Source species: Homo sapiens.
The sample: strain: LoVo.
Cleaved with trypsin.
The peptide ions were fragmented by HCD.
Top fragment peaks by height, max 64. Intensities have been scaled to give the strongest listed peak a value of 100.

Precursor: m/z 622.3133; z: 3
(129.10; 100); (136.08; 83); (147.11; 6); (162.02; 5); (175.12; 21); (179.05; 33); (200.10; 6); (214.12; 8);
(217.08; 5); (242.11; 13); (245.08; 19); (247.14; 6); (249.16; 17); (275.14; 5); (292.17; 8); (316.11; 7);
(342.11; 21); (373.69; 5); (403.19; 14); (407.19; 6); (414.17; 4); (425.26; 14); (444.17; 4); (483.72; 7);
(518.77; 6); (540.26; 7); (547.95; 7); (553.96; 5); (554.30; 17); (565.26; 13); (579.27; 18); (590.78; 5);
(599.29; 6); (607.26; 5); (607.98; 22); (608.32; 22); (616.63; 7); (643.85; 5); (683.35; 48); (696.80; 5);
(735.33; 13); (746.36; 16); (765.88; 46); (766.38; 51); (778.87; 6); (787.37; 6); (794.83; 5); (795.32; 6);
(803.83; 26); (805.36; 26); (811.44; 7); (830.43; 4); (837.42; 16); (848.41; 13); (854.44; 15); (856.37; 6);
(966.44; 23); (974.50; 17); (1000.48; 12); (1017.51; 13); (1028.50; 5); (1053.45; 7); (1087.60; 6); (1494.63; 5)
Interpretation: [Carbamyl]-YKDEAQLYKEEHLR - 0.95; YKDEAQLYK[Carbamyl]EEHLR - 0.05
Positional isomers that this scan does not fully resolve.
Formula: C82H125N23O27
Theoretical neutral mass: 1863.9115 Da
Error: +3.5 ppm
Share of listed intensity explained: 37%
Protein match: Exocyst complex component 3 (EXOC3, O60645)
Residues: 465-478
Species: Homo sapiens
Measured neutral mass: 1863.918 Da
Order not fixed by the main ion series: Y1-K2, D3-E4, H12-L13
Ion assignments (best match):
| m/z | ion |
|---|---|
| 136.08 | Imm-Y |
| 766.38 | y12^2 13C |
| 683.35 | y5 |
| 765.88 | y12^2 |
| 608.32 | y9^2 |
| 175.12 | y1 |
| 974.50 | y7 |
| 554.30 | y4 |
| 425.26 | y3 |
| 316.11 | int DEA |
| 811.44 | y6 |
| 616.63 | precursor-NH3^3 |
| 1087.60 | y8 |
| 643.85 | y10^2 |
| 444.17 | int DEAQ |